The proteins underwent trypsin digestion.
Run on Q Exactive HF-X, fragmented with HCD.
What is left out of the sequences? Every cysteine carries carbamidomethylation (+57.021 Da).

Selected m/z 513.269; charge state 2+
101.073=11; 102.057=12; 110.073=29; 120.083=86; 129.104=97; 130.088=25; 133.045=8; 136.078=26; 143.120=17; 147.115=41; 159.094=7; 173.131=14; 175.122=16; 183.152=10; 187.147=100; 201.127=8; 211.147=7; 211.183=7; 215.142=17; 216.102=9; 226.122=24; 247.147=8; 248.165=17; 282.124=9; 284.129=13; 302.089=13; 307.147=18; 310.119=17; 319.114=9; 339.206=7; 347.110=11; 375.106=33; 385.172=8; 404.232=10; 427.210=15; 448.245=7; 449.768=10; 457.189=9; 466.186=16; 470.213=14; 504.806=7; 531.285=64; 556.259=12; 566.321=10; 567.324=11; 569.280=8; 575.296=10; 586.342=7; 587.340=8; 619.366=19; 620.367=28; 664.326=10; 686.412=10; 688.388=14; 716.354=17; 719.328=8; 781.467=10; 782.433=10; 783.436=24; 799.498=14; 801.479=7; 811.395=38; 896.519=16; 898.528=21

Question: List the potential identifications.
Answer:
1. TIFTDTEAK, 98%

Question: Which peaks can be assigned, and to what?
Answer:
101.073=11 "unknown"; 102.057=12 "imm(E)"; 110.073=29 "unknown"; 120.083=86 "imm(F)"; 129.104=97 "y1-H2O"; 130.088=25 "y1-NH3"; 133.045=8 "unknown"; 136.078=26 "unknown"; 143.120=17 "unknown"; 147.115=41 "y1"; 159.094=7 "unknown"; 173.131=14 "unknown"; 175.122=16 "unknown"; 183.152=10 "unknown"; 187.147=100 "a2"; 201.127=8 "y2-NH3"; 211.147=7 "unknown"; 211.183=7 "unknown"; 215.142=17 "b2"; 216.102=9 "unknown"; 226.122=24 "unknown"; 247.147=8 "unknown"; 248.165=17 "unknown"; 282.124=9 "unknown"; 284.129=13 "unknown"; 302.089=13 "unknown"; 307.147=18 "unknown"; 310.119=17 "unknown"; 319.114=9 "unknown"; 339.206=7 "unknown"; 347.110=11 "unknown"; 375.106=33 "unknown"; 385.172=8 "unknown"; 404.232=10 "unknown"; 427.210=15 "unknown"; 448.245=7 "y4"; 449.768=10 "unknown"; 457.189=9 "unknown"; 466.186=16 "unknown"; 470.213=14 "unknown"; 504.806=7 "unknown"; 531.285=64 "unknown"; 556.259=12 "unknown"; 566.321=10 "unknown"; 567.324=11 "unknown"; 569.280=8 "unknown"; 575.296=10 "unknown"; 586.342=7 "unknown"; 587.340=8 "unknown"; 619.366=19 "unknown"; 620.367=28 "unknown"; 664.326=10 "y6"; 686.412=10 "unknown"; 688.388=14 "unknown"; 716.354=17 "unknown"; 719.328=8 "unknown"; 781.467=10 "unknown"; 782.433=10 "unknown"; 783.436=24 "unknown"; 799.498=14 "unknown"; 801.479=7 "unknown"; 811.395=38 "y7"; 896.519=16 "unknown"; 898.528=21 "unknown"

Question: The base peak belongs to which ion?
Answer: m/z 187.147, ion a2, the first 2 residues (TI), charge 1+, minus CO.